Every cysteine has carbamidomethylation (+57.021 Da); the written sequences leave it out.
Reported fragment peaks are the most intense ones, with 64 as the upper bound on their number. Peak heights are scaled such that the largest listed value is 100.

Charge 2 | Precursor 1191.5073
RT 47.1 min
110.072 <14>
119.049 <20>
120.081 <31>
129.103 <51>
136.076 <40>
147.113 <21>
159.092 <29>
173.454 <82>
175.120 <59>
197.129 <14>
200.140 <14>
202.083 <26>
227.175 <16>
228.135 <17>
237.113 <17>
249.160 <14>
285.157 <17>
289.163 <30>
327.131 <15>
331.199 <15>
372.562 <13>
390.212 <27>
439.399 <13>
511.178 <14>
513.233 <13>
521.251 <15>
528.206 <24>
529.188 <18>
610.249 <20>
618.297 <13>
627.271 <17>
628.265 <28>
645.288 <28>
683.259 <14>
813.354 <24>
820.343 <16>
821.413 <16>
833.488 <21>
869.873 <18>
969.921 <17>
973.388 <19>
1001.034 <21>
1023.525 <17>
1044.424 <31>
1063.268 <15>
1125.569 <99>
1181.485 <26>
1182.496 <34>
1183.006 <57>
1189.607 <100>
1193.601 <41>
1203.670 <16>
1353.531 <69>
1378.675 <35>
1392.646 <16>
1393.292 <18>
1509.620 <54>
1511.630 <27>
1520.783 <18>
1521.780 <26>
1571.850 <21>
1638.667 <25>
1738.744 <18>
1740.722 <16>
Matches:
1) NSGADTVVEGVGDHACEYMTGGR (high, 99%)
Calculated mass: 2381.0012 Da
Error: -0.5 ppm
Bonds covered: 13 of 22
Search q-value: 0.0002
Order not shown by the fragments: N1-S2, G3-V7, G10-V11, G12-D13, E17-Y18
Interpreted peaks:
110.072 <14> immonium H
119.049 <20> unassigned
120.081 <31> unassigned
129.103 <51> unassigned
136.076 <40> immonium Y
147.113 <21> unassigned
159.092 <29> unassigned
173.454 <82> unassigned
175.120 <59> y1
197.129 <14> unassigned
200.140 <14> unassigned
202.083 <26> b2
227.175 <16> unassigned
228.135 <17> unassigned
237.113 <17> unassigned
249.160 <14> unassigned
285.157 <17> unassigned
289.163 <30> y3
327.131 <15> unassigned
331.199 <15> unassigned
372.562 <13> unassigned
390.212 <27> y4
439.399 <13> unassigned
511.178 <14> unassigned
513.233 <13> unassigned
521.251 <15> y5
528.206 <24> b6-H2O
529.188 <18> b6-NH3
610.249 <20> unassigned
618.297 <13> unassigned
627.271 <17> b7-H2O
628.265 <28> b7-NH3
645.288 <28> b7
683.259 <14> unassigned
813.354 <24> y7
820.343 <16> unassigned
821.413 <16> unassigned
833.488 <21> unassigned
869.873 <18> unassigned
969.921 <17> unassigned
973.388 <19> y8
1001.034 <21> unassigned
1023.525 <17> unassigned
1044.424 <31> y9
1063.268 <15> unassigned
1125.569 <99> unassigned
1181.485 <26> y10
1182.496 <34> prec-H2O 2+
1183.006 <57> prec-NH3 2+
1189.607 <100> unassigned
1193.601 <41> unassigned
1203.670 <16> unassigned
1353.531 <69> y12
1378.675 <35> unassigned
1392.646 <16> unassigned
1393.292 <18> unassigned
1509.620 <54> y14
1511.630 <27> unassigned
1520.783 <18> unassigned
1521.780 <26> unassigned
1571.850 <21> unassigned
1638.667 <25> y15
1738.744 <18> unassigned
1740.722 <16> unassigned

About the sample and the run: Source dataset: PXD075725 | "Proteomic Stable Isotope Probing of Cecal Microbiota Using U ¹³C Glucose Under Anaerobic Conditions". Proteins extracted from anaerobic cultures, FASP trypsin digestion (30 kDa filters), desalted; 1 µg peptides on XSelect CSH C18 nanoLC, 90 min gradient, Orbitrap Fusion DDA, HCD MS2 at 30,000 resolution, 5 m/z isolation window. Recorded for this sample: organism: mouse cecal microbiota; treatment: 100% U-13C glucose labelling; medium: deoxygenated M9 medium with 0.3 g/L sodium thioglycolate; setting: anaerobic incubation. Proteins were proteolysed with trypsin. Note that the data were acquired on Orbitrap Fusion Lumos with HCD fragmentation.